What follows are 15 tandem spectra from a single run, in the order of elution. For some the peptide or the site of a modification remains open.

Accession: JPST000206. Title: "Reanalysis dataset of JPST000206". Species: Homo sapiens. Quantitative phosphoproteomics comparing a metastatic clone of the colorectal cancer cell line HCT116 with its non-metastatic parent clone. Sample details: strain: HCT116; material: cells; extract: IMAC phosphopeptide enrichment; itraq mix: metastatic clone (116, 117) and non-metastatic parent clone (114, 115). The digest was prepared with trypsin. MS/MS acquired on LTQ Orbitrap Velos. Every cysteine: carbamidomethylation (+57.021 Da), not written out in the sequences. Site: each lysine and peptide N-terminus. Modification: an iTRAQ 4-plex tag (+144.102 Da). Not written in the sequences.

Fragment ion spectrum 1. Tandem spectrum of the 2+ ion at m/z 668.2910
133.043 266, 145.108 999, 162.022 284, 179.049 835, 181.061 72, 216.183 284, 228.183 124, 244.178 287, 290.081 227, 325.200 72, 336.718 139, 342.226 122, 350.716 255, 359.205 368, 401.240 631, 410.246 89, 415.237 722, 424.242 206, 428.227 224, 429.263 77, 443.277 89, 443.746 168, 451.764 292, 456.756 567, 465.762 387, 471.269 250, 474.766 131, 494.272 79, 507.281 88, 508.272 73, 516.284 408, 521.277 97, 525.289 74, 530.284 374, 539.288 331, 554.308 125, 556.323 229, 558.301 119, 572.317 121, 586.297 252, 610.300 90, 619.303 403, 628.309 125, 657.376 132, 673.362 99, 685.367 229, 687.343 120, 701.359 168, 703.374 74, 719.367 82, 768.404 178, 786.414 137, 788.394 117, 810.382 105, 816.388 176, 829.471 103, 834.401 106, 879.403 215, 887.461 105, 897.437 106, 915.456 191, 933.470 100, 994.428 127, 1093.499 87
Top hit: VDS[Phospho]KETEC - probable / VDSKET[Phospho]EC - unlikely
The peaks do not settle the modification site.
PTMs: phosphorylation on S3
Molecular formula: C45[13C]6H87N12[15N]2O23PS
Theoretical neutral mass: 1334.5669 Da
Order taken from the database: K4-E7
Fragment assignments for the first candidate: 133.043 C(cam) immonium, 145.108 tag ion, 179.049 y1, 216.183 a1, 244.178 b1, 290.081 y2-H2O, 350.716 b4-H3PO4++, 359.205 b2, 415.237 b5-H3PO4++, 428.227 b3-H3PO4, 465.762 b6-H3PO4++, 530.284 b7-H3PO4++, 619.303 precursor-H3PO4++, 810.382 y5, 829.471 b5-H3PO4, 879.403 y6-H3PO4, 994.428 y7-H3PO4

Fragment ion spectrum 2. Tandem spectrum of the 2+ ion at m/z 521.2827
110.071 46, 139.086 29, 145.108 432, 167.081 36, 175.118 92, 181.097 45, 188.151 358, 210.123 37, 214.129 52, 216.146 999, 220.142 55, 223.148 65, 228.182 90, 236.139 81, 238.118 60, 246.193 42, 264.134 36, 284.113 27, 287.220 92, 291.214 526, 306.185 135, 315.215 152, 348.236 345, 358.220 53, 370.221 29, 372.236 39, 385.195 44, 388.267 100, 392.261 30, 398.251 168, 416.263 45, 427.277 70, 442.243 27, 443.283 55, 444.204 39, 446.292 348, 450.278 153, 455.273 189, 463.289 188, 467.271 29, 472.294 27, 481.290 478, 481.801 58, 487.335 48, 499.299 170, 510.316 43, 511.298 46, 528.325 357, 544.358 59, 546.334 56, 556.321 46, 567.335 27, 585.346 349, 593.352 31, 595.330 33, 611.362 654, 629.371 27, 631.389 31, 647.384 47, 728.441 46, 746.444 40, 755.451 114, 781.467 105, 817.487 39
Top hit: AVTT[Phospho]PGK - probable / AVT[Phospho]TPGK - unlikely
The peaks do not settle the modification site.
PTMs: phosphorylation on T4
Molecular formula: C37[13C]6H77N10[15N]2O15P
Theoretical neutral mass: 1040.5511 Da
Order taken from the database: T4-P5
Fragment assignments for the first candidate: 145.108 tag ion, 188.151 a1, 216.146 b1, 287.220 a2, 291.214 y1, 315.215 b2, 348.236 y2, 388.267 a3, 398.251 b3-H2O, 416.263 b3, 427.277 y3-H2O, 472.294 precursor-H3PO4++, 499.299 b4-H3PO4, 528.325 y4-H3PO4, 629.371 y5-H3PO4, 728.441 y6-H3PO4

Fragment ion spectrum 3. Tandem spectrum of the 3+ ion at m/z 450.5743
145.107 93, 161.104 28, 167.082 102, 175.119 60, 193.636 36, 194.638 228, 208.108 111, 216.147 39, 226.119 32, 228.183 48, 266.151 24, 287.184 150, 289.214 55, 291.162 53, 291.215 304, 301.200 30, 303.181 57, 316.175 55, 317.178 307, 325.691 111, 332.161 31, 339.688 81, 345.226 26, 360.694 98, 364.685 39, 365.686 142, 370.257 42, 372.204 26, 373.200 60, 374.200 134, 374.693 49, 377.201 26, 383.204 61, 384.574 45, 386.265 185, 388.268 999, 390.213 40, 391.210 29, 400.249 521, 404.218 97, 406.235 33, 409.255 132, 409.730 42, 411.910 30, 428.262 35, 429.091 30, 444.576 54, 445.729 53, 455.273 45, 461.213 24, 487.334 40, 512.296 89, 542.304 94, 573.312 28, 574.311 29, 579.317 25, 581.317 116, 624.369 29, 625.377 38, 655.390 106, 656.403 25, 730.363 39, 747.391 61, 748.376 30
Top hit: AAPQS[Phospho]PSVPK - confident
PTMs: phosphorylation on S5
Molecular formula: C51[13C]6H97N14[15N]2O19P
Theoretical neutral mass: 1348.6996 Da
Order taken from the database: P3-Q4, S5-S7
Fragment assignments: 194.638 y2++, 216.147 b1, 287.184 b2, 291.215 y1, 370.257 y2-H2O, 388.268 y2, 487.334 y3, 512.296 b4, 581.317 b5-H3PO4

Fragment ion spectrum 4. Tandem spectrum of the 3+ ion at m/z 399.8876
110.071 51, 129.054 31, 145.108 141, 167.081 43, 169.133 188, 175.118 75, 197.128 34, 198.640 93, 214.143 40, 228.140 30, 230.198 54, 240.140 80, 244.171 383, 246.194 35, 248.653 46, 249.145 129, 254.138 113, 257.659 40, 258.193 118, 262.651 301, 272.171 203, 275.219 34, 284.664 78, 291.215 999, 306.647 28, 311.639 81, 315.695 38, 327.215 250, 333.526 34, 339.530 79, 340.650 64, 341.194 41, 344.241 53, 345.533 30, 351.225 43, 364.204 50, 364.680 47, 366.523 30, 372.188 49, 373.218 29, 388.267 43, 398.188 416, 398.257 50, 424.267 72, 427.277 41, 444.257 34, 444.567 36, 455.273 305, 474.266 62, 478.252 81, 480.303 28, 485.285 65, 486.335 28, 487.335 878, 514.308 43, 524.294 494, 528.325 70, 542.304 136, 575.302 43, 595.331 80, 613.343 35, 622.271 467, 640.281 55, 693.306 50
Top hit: IS[Phospho]QSAPVK - confident
PTMs: phosphorylation on S2
Molecular formula: C44[13C]6H89N12[15N]2O17P
Theoretical neutral mass: 1196.6410 Da
Order taken from the database: S2-S4, P6-V7
Fragment assignments: 145.108 tag ion, 169.133 internal PV-CO, 197.128 internal PV, 230.198 a1, 244.171 y3++, 258.193 b1, 291.215 y1, 327.215 b2-H3PO4, 455.273 b3-H3PO4, 487.335 y3, 542.304 b4-H3PO4, 613.343 b5-H3PO4, 622.271 b4-H2O, 640.281 b4, 693.306 b5-H2O

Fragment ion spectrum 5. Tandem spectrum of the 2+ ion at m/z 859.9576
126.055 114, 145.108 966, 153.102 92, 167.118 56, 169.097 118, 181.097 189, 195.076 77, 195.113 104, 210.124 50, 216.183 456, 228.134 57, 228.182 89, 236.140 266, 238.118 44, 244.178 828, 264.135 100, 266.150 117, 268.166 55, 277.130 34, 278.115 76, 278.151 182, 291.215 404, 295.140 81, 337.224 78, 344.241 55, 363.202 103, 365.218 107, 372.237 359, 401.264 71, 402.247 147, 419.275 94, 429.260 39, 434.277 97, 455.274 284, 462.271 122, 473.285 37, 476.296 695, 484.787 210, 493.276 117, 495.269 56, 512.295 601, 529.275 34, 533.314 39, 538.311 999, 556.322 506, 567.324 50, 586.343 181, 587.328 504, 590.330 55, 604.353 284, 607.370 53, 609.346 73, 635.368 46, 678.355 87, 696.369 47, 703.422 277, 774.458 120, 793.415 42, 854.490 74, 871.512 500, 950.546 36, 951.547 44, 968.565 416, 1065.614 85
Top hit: VQTT[Phospho]PPPAVQGQK - probable
PTMs: phosphorylation on T4
Molecular formula: C67[13C]6H124N19[15N]2O24P
Theoretical neutral mass: 1717.9008 Da
Order taken from the database: none
Fragment assignments: 145.108 tag ion, 167.118 internal PP-CO, 169.097 internal PA, 195.113 internal PP, 216.183 a1, 228.134 internal VQ, 244.178 b1, 266.150 internal PPA, 268.166 internal PAV, 291.215 y1, 344.241 a2, 363.202 internal PPPA, 365.218 internal PPAV, 372.237 b2, 401.264 y2-H2O, 402.247 y2-NH3, 419.275 y2, 455.274 b3-H2O, 462.271 internal PPPAV, 473.285 b3, 476.296 y3, 484.787 y8++, 493.276 internal PPAVQ, 533.314 y9++, 556.322 b4-H3PO4, 586.343 y4-H2O, 587.328 y4-NH3, 590.330 internal PPPAVQ, 604.353 y4, 703.422 y5, 774.458 y6, 854.490 y7-NH3, 871.512 y7, 951.547 y8-NH3, 968.565 y8, 1065.614 y9

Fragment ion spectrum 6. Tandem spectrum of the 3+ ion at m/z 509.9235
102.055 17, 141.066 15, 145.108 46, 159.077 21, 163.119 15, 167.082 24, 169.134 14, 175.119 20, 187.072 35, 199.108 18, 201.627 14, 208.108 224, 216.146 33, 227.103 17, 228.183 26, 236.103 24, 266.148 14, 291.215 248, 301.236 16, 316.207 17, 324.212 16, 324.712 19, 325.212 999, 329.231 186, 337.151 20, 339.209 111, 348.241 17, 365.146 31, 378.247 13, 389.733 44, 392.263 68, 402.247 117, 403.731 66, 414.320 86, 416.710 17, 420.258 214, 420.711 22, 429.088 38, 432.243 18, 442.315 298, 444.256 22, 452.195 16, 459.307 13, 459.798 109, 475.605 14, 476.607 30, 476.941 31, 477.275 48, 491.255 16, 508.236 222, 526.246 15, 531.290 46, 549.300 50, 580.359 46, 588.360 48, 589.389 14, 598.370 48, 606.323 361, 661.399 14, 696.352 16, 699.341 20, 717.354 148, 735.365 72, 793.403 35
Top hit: ALLSS[Phospho]PEGEEK - likely / ALLS[Phospho]SPEGEEK - unlikely
The peaks do not settle the modification site.
Fragment assignments for the first candidate: 102.055 E immonium, 145.108 tag ion, 159.077 internal EG-CO, 187.072 internal EG, 199.108 internal PE-CO, 201.627 y2-H2O++, 216.146 b1, 227.103 internal PE, 266.148 y3-H2O++, 291.215 y1, 301.236 a2, 329.231 b2, 402.247 y2-H2O, 414.320 a3, 416.710 y6++, 420.258 y2, 442.315 b3, 531.290 y3-H2O, 549.300 y3, 598.370 b5-H3PO4, 606.323 y4, 696.352 b5, 717.354 y5-H2O, 735.365 y5, 793.403 b6

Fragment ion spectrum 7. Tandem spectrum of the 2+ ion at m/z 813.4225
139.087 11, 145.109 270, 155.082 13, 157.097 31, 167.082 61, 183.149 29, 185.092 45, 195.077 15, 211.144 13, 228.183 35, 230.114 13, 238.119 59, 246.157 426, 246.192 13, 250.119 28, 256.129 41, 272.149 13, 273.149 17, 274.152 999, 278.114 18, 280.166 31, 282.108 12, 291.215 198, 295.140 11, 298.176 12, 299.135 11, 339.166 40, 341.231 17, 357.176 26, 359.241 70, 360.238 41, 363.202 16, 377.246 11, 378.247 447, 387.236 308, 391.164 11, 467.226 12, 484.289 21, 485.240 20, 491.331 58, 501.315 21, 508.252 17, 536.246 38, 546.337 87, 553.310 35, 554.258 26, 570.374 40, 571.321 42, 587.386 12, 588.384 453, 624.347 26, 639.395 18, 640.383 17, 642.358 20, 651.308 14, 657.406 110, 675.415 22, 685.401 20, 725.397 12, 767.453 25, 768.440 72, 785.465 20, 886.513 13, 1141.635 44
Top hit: EIPSAT[Phospho]QSPISK - likely / EIPSATQS[Phospho]PISK - unlikely
The peaks do not settle the modification site.
Fragment assignments for the first candidate: 145.109 tag ion, 157.097 internal PS-CO, 167.082 internal PS-H2O, 183.149 internal IP-CO, 185.092 internal PS, 211.144 internal IP, 238.119 internal PSA-H2O, 246.157 a1, 256.129 internal PSA, 274.152 b1, 280.166 internal IPS-H2O, 291.215 y1, 298.176 internal IPS, 359.241 a2, 360.238 y2-H2O, 378.247 y2, 387.236 b2, 484.289 b3, 491.331 y3, 553.310 b4-H2O, 570.374 y4-H2O, 571.321 b4, 588.384 y4, 624.347 b5-H2O, 642.358 b5, 657.406 y5-H2O, 675.415 y5, 725.397 b6-H3PO4, 785.465 y6-H2O, 886.513 y7-H3PO4, 1141.635 y10-H3PO4

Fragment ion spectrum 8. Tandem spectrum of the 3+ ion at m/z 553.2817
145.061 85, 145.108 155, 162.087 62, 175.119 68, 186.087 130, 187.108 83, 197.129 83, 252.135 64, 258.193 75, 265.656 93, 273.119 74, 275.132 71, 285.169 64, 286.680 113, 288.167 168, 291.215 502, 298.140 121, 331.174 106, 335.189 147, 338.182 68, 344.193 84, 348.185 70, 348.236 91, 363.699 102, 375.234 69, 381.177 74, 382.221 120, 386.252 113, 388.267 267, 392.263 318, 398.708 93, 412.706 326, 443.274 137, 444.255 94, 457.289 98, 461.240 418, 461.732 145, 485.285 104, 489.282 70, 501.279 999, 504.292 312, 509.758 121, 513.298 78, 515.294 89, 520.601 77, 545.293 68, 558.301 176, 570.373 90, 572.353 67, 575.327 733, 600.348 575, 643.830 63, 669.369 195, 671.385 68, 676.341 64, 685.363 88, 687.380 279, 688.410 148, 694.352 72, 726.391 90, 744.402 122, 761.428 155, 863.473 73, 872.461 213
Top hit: LQDVSGQLNS[Phospho]TK - probable
PTMs: phosphorylation on S10
Molecular formula: C61[13C]6H117N18[15N]2O26P
Theoretical neutral mass: 1656.8328 Da
Order taken from the database: L8-S10
Fragment assignments: 145.061 internal SG, 145.108 tag ion, 186.087 internal GQ, 187.108 internal VS, 258.193 b1, 273.119 internal SGQ, 288.167 y4-H3PO4++, 291.215 y1, 375.234 y2-NH3, 386.252 b2, 392.263 y2, 501.279 b3, 572.353 a4, 575.327 y4-H3PO4, 600.348 b4, 669.369 b5-H2O, 687.380 b5, 688.410 y5-H3PO4, 726.391 b6-H2O, 744.402 b6, 872.461 b7

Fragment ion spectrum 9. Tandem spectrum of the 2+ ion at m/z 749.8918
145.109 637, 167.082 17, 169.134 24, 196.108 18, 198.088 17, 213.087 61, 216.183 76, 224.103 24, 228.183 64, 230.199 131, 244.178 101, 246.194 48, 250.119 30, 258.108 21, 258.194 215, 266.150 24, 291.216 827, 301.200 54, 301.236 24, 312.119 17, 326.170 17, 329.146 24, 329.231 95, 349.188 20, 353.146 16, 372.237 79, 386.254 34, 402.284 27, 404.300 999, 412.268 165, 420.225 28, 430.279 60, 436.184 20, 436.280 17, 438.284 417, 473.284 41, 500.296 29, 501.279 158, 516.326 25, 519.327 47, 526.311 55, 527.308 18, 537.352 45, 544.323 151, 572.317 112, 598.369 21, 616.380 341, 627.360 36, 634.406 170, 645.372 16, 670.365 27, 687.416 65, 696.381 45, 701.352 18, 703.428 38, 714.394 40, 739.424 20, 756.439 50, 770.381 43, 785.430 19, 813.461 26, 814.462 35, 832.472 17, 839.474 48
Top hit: LATNTS[Phospho]APDLK - confident
PTMs: phosphorylation on S6
Molecular formula: C56[13C]6H108N15[15N]2O23P
Theoretical neutral mass: 1497.7684 Da
Order taken from the database: none
Fragment assignments: 145.109 tag ion, 213.087 internal PD, 230.199 a1, 258.194 b1, 291.216 y1, 301.236 a2, 326.170 internal PDL, 329.231 b2, 402.284 a3, 404.300 y2, 412.268 b3-H2O, 430.279 b3, 516.326 a4, 519.327 y3, 526.311 b4-H2O, 544.323 b4, 572.317 y10-H3PO4++, 598.369 y4-H2O, 616.380 y4, 627.360 b5-H2O, 645.372 b5, 687.416 y5, 714.394 b6-H3PO4, 756.439 y6-H3PO4, 785.430 b7-H3PO4

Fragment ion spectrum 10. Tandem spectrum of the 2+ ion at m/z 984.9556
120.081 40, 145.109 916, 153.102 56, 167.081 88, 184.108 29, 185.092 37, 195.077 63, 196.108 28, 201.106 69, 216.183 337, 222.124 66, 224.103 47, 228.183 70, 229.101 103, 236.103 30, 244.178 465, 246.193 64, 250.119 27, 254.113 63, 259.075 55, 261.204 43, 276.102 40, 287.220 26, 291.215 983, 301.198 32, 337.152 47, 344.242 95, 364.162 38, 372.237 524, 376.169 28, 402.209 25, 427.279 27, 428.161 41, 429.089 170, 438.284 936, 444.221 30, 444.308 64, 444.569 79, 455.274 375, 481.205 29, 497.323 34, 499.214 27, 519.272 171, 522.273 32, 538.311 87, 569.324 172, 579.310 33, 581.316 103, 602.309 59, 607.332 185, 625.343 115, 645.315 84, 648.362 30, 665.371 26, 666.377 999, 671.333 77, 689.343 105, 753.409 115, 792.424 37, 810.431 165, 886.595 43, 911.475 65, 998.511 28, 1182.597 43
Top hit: VQM[Oxidation]TS[Phospho]PSSTGSPMFK - possible / VQM[Oxidation]T[Phospho]SPSSTGSPMFK - possible
The peaks do not settle the modification site.
Fragment assignments for the first candidate: 120.081 F immonium, 145.109 tag ion, 167.081 internal PS-H2O, 185.092 internal PS, 201.106 internal PM-CO, 216.183 a1, 229.101 internal PM, 244.178 b1, 276.102 internal QM[Oxidation], 291.215 y1, 344.242 a2, 372.237 b2, 376.169 internal PMF, 438.284 y2, 455.274 b3-CH4SO, 519.272 b3, 569.324 y3, 602.309 b4-H2O, 648.362 y4-H2O, 666.377 y4, 689.343 b5-H3PO4, 753.409 y5, 792.424 y6-H2O, 810.431 y6, 911.475 y7, 998.511 y8, 1182.597 y10

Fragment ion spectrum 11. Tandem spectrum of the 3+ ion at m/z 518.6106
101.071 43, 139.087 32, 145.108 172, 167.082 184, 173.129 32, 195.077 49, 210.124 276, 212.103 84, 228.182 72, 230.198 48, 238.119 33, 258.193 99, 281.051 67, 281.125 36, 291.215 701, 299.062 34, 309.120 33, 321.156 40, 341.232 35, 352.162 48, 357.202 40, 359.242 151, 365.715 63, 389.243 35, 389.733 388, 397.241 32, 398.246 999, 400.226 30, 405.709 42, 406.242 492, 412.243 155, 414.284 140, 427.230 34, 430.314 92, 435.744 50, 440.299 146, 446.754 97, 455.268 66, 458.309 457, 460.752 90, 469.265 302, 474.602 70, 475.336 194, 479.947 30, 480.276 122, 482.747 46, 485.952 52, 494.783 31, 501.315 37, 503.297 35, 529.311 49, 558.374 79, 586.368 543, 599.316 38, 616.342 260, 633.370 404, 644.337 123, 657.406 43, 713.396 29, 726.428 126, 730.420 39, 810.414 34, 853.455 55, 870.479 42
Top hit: ITVQAS[Phospho]PNLDK - confident
PTMs: phosphorylation on S6
Molecular formula: C59[13C]6H113N16[15N]2O23P
Theoretical neutral mass: 1552.8106 Da
Order taken from the database: N8-L9
Fragment assignments: 101.071 Q immonium, 145.108 tag ion, 212.103 internal PN, 230.198 a1, 258.193 b1, 291.215 y1, 341.232 b2-H2O, 357.202 y5-NH3++, 359.242 b2, 365.715 y5++, 400.226 y6-H3PO4++, 406.242 y2, 430.314 a3, 435.744 y7-H3PO4++, 440.299 b3-H2O, 458.309 b3, 485.952 precursor-H3PO4+++, 501.315 y3-H2O, 558.374 a4, 586.368 b4, 616.342 y4-NH3, 633.370 y4, 657.406 b5, 713.396 y5-NH3, 726.428 b6-H3PO4, 730.420 y5, 870.479 y7-H3PO4

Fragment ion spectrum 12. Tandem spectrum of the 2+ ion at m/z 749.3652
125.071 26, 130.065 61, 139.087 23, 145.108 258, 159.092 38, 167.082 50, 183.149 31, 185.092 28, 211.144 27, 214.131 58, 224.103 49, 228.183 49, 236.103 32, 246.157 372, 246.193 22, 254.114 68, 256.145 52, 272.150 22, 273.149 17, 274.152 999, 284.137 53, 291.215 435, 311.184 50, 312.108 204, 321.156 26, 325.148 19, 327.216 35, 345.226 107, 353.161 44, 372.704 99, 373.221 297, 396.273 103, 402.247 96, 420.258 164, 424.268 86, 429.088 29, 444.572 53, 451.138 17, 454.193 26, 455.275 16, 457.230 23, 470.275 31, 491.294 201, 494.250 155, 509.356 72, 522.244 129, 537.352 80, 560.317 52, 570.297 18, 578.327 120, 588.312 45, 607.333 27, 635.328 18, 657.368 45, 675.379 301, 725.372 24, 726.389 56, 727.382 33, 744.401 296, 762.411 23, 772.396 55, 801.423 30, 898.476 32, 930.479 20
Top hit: EVPWS[Phospho]PSAEK - confident
PTMs: phosphorylation on S5
Molecular formula: C59[13C]6H101N14[15N]2O22P
Theoretical neutral mass: 1496.7156 Da
Order taken from the database: W4-S5
Fragment assignments: 145.108 tag ion, 159.092 W immonium, 167.082 internal PS-H2O, 185.092 internal PS, 246.157 a1, 256.145 internal PW-CO, 274.152 b1, 284.137 internal PW, 291.215 y1, 345.226 a2, 372.704 y6-H3PO4++, 373.221 b2, 402.247 y2-H2O, 420.258 y2, 451.138 internal PWS[Phospho], 470.275 b3, 491.294 y3, 560.317 y4-H2O, 578.327 y4, 657.368 y5-H2O, 675.379 y5, 725.372 b5-H3PO4, 744.401 y6-H3PO4, 930.479 y7-H3PO4

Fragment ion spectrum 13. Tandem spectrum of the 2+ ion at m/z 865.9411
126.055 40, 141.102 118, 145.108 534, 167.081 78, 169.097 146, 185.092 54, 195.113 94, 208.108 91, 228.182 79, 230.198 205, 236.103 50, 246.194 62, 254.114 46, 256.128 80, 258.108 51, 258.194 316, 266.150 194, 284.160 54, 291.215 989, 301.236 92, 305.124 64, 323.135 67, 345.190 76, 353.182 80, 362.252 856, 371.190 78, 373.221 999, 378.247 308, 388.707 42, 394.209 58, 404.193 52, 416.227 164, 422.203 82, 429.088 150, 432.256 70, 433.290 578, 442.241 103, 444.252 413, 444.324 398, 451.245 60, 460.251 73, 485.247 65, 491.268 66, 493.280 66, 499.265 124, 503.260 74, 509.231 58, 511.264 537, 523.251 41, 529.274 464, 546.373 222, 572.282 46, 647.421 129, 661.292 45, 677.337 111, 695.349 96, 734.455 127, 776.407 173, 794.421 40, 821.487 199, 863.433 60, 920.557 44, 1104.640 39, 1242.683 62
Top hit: LDSS[Phospho]PSVSSTLAAK - probable
PTMs: phosphorylation on S4
Molecular formula: C65[13C]6H124N17[15N]2O28P
Theoretical neutral mass: 1729.8743 Da
Order taken from the database: P5-S6
Fragment assignments: 167.081 internal PS-H2O, 185.092 internal PS, 230.198 a1, 258.194 b1, 266.150 internal PSV-H2O, 284.160 internal PSV, 291.215 y1, 362.252 y2, 371.190 internal PSVS, 373.221 b2, 432.256 a3, 433.290 y3, 442.241 b3-H2O, 460.251 b3, 529.274 b4-H3PO4, 546.373 y4, 647.421 y5, 734.455 y6, 821.487 y7, 920.557 y8, 1104.640 y10

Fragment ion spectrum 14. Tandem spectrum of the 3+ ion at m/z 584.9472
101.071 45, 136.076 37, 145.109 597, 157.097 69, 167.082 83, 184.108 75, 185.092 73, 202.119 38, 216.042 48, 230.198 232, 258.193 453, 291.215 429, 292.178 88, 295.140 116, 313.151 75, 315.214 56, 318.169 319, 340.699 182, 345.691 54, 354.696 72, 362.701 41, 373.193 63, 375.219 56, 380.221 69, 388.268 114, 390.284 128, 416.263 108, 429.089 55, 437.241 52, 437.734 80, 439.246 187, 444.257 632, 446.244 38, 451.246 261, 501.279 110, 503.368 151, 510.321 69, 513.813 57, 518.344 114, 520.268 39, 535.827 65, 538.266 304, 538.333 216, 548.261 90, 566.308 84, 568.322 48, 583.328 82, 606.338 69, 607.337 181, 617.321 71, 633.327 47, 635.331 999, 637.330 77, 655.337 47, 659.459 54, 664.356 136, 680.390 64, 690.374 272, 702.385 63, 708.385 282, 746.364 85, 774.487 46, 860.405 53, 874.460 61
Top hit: FFVS[Phospho]TPSQPSCK - possible / FFVST[Phospho]PSQPSCK - possible
The peaks do not settle the modification site.
Fragment assignments for the first candidate: 101.071 Q immonium, 145.109 tag ion, 291.215 y1, 292.178 b1, 295.140 internal PSQ-H2O, 313.151 internal PSQ, 318.169 y4++, 373.193 y5-H2O++, 439.246 b2, 451.246 y2, 510.321 a3, 520.268 y3-H2O, 607.337 b4-H3PO4, 617.321 y4-H2O, 635.331 y4, 708.385 b5-H3PO4, 746.364 y5-NH3

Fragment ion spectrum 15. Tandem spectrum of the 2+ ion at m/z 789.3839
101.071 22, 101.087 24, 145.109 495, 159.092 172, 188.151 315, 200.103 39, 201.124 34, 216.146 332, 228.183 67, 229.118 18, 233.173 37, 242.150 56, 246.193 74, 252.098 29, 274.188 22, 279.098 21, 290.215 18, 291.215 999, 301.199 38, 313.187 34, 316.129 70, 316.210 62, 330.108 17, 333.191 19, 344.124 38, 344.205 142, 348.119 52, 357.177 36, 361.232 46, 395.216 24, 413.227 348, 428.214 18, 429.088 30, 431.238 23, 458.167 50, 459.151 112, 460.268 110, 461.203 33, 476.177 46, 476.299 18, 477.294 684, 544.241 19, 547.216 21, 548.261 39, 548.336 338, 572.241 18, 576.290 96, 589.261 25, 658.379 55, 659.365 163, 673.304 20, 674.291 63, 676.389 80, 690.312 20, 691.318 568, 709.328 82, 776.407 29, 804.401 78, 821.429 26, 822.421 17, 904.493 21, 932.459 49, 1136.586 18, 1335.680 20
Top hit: AQS[Phospho]YDIQAWK - confident
PTMs: phosphorylation on S3
Molecular formula: C63[13C]6H105N16[15N]2O22P
Theoretical neutral mass: 1576.7530 Da
Order taken from the database: S3-Y4, D5-I6
Fragment assignments: 101.071 Q immonium, 145.109 tag ion, 159.092 W immonium, 188.151 a1, 200.103 internal QA, 201.124 internal DI-CO, 216.146 b1, 229.118 internal DI, 242.150 internal IQ, 274.188 y1-NH3, 279.098 internal YD, 291.215 y1, 313.187 internal IQA, 316.210 a2, 344.205 b2, 357.177 internal DIQ, 413.227 b3-H3PO4, 428.214 internal DIQA, 460.268 y2-NH3, 477.294 y2, 548.336 y3, 576.290 b4-H3PO4, 658.379 y4-H2O, 659.365 y4-NH3, 673.304 y9-NH3++, 676.389 y4, 691.318 b5-H3PO4, 804.401 b6-H3PO4, 904.493 y6, 932.459 b7-H3PO4, 1136.586 y8-H3PO4